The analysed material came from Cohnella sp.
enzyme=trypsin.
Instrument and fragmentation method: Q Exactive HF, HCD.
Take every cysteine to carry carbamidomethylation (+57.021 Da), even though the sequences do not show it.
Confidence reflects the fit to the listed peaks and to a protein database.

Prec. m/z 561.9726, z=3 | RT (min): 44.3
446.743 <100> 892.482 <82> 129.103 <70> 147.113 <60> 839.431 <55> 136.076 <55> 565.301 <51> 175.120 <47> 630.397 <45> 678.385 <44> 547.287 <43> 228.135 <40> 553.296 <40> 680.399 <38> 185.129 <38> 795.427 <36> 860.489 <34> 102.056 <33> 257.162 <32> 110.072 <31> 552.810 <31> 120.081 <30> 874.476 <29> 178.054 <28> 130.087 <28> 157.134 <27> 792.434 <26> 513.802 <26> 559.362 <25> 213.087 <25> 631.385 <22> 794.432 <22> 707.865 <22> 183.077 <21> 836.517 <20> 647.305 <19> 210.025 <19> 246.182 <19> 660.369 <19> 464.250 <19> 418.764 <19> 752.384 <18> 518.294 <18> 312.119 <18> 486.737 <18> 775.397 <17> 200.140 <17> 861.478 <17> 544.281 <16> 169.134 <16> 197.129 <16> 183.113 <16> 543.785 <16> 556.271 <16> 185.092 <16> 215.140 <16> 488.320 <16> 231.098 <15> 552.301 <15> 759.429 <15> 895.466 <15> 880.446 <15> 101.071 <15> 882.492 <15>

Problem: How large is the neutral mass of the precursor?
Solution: Take the m/z, subtract 1.00728, multiply what remains by 3, and you get 1682.896 Da.

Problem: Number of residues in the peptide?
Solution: The peptide has 15 residues.

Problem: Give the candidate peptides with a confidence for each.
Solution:
  KATYTLNPDGTYLVK (99%)

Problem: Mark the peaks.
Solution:
- 129.103: y1-H2O
- 130.087: y1-NH3
- 136.076: Y immonium
- 147.113: y1
- 183.113: b2-NH3
- 200.140: b2
- 246.182: y2
- 446.743: y8(2+)
- 464.250: b4
- 547.287: b5-H2O
- 565.301: b5
- 647.305: internal-PDGTYL
- 660.369: b6-H2O
- 678.385: b6
- 680.399: y6
- 775.397: b7-NH3
- 792.434: b7
- 795.427: y7
- 874.476: y8-H2O
- 892.482: y8

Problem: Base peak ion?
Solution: The peak at m/z 446.743 is the ion y8(2+), which here means the last 8 residues (PDGTYLVK), charge 2+.

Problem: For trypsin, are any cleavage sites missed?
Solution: 1 skipped, after K1.

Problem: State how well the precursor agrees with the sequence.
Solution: We calculate m/z 561.9699, so the error is +4.8 ppm.

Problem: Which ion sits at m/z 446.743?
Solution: m/z 446.743: y8(2+), the last 8 residues (PDGTYLVK), charge 2+.